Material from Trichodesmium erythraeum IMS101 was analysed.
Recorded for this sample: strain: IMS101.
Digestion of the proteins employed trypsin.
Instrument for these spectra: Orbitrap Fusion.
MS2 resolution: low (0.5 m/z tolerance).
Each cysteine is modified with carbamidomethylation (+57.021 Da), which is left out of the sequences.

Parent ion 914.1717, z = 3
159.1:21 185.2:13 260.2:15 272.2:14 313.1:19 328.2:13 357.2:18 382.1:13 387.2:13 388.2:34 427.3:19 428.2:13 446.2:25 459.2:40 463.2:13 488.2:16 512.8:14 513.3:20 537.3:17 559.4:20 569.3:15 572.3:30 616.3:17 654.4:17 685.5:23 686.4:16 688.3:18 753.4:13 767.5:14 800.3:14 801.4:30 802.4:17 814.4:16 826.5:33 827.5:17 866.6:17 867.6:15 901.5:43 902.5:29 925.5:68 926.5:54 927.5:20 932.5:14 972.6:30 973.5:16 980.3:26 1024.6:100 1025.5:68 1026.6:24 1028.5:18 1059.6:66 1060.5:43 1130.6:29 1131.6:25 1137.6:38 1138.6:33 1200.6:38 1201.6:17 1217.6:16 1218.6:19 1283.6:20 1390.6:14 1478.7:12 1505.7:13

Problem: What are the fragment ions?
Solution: 159.1 b2 | 260.2 y2 | 272.2 b3 | 313.1 y3-H2O | 357.2 b7++ | 388.2 y4 | 459.2 y5 | 463.2 b9++ | 488.2 b5 | 513.3 b10++ | 569.3 b11++ | 572.3 y6 | 616.3 b6 | 685.5 y7 | 753.4 y16++ or b15-H2O++ | 814.4 y8 | 826.5 b8 | 827.5 b8 isotope | 901.5 y9 | 902.5 y9 isotope | 925.5 b9 | 972.6 y10 | 973.5 y10 isotope | 1024.6 b10 | 1025.5 b10 isotope | 1028.5 b21++ | 1059.6 y11 | 1060.5 y11 isotope | 1130.6 y12 | 1131.6 y12 isotope | 1137.6 b11 | 1138.6 b11 isotope | 1200.6 y13-NH3 | 1201.6 y13-NH3 isotope | 1217.6 y13 | 1218.6 b12-H2O

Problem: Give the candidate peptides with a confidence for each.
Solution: SALTDKPIVVLVDGDSASASEILAGALK, 99%

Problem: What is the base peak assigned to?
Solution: The peak at m/z 1024.6 is assigned to b10, which represents the first 10 residues (SALTDKPIVV), charge 1+.

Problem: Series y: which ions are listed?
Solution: y2, y4, y5, y6, y7, y8, y9, y10, y11, y12 and y13.